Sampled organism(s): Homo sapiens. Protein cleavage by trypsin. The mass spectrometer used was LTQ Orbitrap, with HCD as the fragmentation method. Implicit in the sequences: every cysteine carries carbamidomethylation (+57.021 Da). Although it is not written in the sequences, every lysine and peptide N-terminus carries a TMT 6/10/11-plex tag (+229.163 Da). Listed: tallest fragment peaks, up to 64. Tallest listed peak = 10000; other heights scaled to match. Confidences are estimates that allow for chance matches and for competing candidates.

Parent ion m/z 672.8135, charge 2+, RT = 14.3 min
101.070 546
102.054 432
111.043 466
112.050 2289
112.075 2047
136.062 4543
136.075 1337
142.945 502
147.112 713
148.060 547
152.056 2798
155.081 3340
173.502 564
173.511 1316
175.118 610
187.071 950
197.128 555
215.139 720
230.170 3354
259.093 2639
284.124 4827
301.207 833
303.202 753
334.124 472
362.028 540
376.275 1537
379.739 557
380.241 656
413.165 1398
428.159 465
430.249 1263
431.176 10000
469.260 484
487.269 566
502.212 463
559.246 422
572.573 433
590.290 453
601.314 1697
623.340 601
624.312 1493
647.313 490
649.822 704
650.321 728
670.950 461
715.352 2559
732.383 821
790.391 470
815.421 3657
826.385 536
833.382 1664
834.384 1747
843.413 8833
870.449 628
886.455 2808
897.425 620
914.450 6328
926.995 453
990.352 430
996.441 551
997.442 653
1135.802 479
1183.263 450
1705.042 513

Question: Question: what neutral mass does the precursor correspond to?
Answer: 1343.612 Da, i.e. (m/z − 1.00728) × 2.

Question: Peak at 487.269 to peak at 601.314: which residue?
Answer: Here the gap is 114.045, a match for asparagine (N) with its residue mass of 114.043.

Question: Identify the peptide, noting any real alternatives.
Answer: AEGNNQAPGEE
Conf.: high

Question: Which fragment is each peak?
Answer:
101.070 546 imm. Q
102.054 432 imm. E
111.043 466 unassigned
112.050 2289 unassigned
112.075 2047 unassigned
136.062 4543 unassigned
136.075 1337 unassigned
142.945 502 unassigned
147.112 713 unassigned
148.060 547 y1
152.056 2798 unassigned
155.081 3340 int. PG
173.502 564 unassigned
173.511 1316 unassigned
175.118 610 unassigned
187.071 950 int. EG
197.128 555 unassigned
215.139 720 unassigned
230.170 3354 whole tag
259.093 2639 y2-18
284.124 4827 int. PGE
301.207 833 b1
303.202 753 unassigned
334.124 472 y3
362.028 540 unassigned
376.275 1537 unassigned
379.739 557 unassigned
380.241 656 unassigned
413.165 1398 y4-18
428.159 465 unassigned
430.249 1263 b2
431.176 10000 y4
469.260 484 b3-18
487.269 566 b3
502.212 463 y5
559.246 422 unassigned
572.573 433 unassigned
590.290 453 unassigned
601.314 1697 b4
623.340 601 unassigned
624.312 1493 unassigned
647.313 490 unassigned
649.822 704 unassigned
650.321 728 unassigned
670.950 461 unassigned
715.352 2559 b5
732.383 821 unassigned
790.391 470 unassigned
815.421 3657 a6
826.385 536 b6-17
833.382 1664 unassigned
834.384 1747 unassigned
843.413 8833 b6
870.449 628 unassigned
886.455 2808 a7
897.425 620 b7-17
914.450 6328 b7
926.995 453 unassigned
990.352 430 unassigned
996.441 551 unassigned
997.442 653 unassigned
1135.802 479 unassigned
1183.263 450 unassigned
1705.042 513 unassigned